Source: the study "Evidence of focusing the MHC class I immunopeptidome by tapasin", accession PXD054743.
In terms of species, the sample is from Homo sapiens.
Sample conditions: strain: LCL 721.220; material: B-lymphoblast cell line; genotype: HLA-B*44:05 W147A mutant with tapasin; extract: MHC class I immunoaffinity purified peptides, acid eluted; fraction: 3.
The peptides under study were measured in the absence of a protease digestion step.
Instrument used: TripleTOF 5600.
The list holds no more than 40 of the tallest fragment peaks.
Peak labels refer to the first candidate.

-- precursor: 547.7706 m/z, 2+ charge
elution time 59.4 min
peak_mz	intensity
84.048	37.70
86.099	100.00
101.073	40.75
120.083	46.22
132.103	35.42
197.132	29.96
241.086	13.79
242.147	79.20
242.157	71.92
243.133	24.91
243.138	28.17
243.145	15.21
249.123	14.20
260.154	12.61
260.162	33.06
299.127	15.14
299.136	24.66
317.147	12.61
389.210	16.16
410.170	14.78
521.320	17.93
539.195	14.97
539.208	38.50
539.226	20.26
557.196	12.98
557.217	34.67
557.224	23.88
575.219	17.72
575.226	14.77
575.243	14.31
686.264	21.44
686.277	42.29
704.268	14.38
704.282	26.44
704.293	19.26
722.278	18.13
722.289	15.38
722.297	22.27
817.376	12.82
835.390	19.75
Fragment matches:
132.10  y1
260.16  y2
575.23  b5
722.30  b6
835.39  b7
242.15  y2-H2O
243.13  y2-NH3
241.09  b2-H2O
557.22  b5-H2O
704.29  b6-H2O
817.38  b7-H2O
299.14  int SQT-H2O
317.15  int SQT
86.10  imm. L/I
101.07  imm. Q
120.08  imm. F
Assignment: EESQTFLQL
Match confidence: 99%
Modifications: none
Molecular formula: C48H75N11O18
Mass error: -2.3 ppm
Intensity explained: 49%
Cleavages seen: 4 of 8
Residues whose order the peaks leave open: E1-T5